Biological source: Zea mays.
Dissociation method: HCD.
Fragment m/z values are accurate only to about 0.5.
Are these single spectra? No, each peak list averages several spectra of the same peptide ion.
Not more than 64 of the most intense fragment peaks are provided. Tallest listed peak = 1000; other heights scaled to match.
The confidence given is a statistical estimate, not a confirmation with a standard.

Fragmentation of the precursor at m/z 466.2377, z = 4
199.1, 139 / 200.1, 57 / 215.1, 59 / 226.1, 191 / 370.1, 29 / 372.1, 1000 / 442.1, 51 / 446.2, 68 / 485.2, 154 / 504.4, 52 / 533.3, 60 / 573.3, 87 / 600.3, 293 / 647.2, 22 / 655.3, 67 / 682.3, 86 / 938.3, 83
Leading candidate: VHDSKDPSAPEVDLPGAK
Confidence: 90%
Modifications: none
Molecular formula: C80H128N22O29
Monoisotopic mass: 1860.9218 Da
Matched intensity: 69%
Interpreted peaks:
y4	372.1
y5	485.2
y6	600.3
y15+++	504.4
b6	682.3
y11-H2O++	533.3
b11-H2O++	573.3